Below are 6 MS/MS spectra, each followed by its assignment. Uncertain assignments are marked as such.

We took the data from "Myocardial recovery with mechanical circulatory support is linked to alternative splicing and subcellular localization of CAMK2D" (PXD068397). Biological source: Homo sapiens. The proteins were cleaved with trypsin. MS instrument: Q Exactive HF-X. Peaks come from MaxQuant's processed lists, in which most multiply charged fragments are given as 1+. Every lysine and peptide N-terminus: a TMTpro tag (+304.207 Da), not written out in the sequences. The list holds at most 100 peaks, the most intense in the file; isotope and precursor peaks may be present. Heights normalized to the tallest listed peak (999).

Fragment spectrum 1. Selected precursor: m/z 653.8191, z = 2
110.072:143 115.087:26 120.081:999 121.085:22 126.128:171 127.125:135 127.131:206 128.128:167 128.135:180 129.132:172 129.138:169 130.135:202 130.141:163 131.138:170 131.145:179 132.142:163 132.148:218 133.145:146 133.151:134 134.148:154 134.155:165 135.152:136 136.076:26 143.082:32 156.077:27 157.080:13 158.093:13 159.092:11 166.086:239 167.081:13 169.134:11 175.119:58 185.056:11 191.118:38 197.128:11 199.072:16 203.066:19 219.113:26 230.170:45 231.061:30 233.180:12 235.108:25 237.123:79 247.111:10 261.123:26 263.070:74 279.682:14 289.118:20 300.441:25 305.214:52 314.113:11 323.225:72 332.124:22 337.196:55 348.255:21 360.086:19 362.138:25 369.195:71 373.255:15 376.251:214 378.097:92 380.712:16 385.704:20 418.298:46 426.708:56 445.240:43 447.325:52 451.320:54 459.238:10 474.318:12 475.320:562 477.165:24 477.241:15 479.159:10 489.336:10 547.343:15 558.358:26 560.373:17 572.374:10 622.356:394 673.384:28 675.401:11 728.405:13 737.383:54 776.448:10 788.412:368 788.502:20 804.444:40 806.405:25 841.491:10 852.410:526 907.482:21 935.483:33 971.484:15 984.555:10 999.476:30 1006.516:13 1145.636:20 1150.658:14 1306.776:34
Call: not identified

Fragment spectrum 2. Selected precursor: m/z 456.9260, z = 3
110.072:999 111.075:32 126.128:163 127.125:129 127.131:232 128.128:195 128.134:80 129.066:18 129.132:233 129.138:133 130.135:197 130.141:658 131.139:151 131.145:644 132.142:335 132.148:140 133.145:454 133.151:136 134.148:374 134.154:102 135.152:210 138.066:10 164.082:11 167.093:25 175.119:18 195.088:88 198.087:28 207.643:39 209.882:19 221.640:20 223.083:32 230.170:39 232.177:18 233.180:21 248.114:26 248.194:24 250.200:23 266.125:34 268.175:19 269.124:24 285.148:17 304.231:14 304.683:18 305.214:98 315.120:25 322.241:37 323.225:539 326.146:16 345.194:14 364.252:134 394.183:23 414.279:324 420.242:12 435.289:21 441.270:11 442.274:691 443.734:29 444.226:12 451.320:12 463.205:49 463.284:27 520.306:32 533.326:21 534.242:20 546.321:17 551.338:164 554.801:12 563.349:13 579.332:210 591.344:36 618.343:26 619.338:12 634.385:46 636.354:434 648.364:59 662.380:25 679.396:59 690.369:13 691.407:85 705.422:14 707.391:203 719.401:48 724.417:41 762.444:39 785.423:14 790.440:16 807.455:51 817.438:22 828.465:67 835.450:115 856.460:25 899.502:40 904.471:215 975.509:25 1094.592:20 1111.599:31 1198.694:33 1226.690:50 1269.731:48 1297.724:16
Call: unidentified

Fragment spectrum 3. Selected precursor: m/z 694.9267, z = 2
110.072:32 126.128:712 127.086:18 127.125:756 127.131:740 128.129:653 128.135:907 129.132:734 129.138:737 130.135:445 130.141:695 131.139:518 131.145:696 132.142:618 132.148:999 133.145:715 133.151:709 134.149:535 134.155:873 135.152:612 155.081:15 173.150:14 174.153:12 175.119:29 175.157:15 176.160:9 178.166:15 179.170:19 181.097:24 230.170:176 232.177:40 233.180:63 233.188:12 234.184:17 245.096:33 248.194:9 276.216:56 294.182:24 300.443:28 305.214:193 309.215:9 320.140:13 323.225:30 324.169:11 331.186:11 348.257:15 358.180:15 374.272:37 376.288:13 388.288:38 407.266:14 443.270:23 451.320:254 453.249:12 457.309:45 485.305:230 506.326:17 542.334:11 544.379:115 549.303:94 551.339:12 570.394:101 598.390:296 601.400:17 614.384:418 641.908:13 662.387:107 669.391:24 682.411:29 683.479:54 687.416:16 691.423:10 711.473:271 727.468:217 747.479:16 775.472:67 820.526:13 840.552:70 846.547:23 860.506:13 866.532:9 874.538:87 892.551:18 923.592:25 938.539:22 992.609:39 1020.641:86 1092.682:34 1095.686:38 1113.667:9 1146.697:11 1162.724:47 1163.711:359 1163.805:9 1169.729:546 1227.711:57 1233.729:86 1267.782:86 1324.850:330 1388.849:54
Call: no confident match

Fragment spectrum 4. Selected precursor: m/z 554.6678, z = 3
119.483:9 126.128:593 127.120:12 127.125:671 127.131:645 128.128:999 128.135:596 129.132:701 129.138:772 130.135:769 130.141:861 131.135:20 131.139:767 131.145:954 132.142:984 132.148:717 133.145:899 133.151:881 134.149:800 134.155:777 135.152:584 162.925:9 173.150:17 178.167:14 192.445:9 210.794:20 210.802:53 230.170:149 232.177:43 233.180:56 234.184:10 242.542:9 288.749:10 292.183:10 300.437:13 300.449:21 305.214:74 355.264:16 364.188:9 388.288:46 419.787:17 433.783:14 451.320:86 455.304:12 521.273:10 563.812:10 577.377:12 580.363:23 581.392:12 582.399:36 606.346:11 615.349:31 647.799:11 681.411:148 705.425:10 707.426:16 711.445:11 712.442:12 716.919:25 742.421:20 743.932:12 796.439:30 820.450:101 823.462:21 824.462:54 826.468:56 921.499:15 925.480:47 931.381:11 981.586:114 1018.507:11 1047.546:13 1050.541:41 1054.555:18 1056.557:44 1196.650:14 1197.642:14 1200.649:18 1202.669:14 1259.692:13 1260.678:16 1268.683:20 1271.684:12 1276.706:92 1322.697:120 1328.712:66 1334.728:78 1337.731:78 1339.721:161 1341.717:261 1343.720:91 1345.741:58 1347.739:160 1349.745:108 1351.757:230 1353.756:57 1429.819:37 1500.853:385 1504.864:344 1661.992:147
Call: not identified

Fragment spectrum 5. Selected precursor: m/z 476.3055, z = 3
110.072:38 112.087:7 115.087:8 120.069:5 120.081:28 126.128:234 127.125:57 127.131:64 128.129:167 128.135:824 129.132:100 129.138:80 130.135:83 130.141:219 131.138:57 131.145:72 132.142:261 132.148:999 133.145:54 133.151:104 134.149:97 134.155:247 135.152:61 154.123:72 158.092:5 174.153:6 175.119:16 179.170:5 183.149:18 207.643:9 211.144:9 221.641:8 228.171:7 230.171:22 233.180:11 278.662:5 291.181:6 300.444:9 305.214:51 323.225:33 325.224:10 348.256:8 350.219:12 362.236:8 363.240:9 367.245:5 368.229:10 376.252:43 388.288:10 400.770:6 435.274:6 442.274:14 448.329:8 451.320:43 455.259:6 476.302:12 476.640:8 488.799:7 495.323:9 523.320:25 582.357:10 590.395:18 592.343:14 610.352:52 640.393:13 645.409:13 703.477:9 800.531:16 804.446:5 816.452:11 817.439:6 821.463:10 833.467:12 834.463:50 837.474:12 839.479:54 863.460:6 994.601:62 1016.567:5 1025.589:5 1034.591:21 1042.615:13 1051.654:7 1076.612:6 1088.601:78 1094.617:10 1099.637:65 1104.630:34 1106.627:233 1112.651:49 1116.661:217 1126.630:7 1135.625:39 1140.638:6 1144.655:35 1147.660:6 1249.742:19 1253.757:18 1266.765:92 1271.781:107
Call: AFSPLRK, probability 0.65
Peak identities: y1+ at 451.320 | y6+ at 1051.654 | b1+ at 376.252 | b2+ at 523.320 | b3+ at 610.352 | b6++ at 488.799 | y2-NH3+ at 590.395 | y3-NH3+ at 703.477 | y4-NH3+ at 800.531 | y4-NH3++ at 400.770 | b3-H2O+ at 592.343 | a1+ at 348.256 | a2+ at 495.323 | a3+ at 582.357 | parent+++ at 476.302 | immonium R-NH3 at 112.087 | immonium F at 120.081 | whole tag at 305.214 | tag reporter at 126.128 | tag reporter at 127.125 | tag reporter at 127.131 | tag reporter at 128.129 | tag reporter at 128.135 | tag reporter at 129.132 | tag reporter at 129.138 | tag reporter at 130.135 | tag reporter at 130.141 | tag reporter at 131.138 | tag reporter at 131.145 | tag reporter at 132.142 | tag reporter at 132.148 | tag reporter at 133.145 | tag reporter at 133.151 | tag reporter at 134.149 | tag reporter at 134.155 | tag reporter at 135.152 | parent+++ isotope at 476.640

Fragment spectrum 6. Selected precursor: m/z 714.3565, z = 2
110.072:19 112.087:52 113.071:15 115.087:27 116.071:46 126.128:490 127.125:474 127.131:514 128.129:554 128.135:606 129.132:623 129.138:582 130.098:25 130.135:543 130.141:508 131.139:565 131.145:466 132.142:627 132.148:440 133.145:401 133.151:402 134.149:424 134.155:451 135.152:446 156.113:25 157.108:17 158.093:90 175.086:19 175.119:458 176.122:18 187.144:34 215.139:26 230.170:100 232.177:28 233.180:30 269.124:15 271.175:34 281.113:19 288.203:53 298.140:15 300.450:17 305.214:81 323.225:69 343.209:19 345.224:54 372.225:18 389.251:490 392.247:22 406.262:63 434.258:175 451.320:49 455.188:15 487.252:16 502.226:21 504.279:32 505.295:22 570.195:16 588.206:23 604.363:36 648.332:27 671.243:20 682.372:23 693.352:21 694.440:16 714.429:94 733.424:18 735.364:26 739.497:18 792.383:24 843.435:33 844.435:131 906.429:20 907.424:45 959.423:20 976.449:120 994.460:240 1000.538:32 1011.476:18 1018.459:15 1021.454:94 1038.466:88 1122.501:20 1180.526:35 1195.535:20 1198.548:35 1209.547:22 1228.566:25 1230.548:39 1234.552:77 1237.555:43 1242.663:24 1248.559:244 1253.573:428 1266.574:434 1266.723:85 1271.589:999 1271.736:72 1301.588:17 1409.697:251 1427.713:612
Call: not identified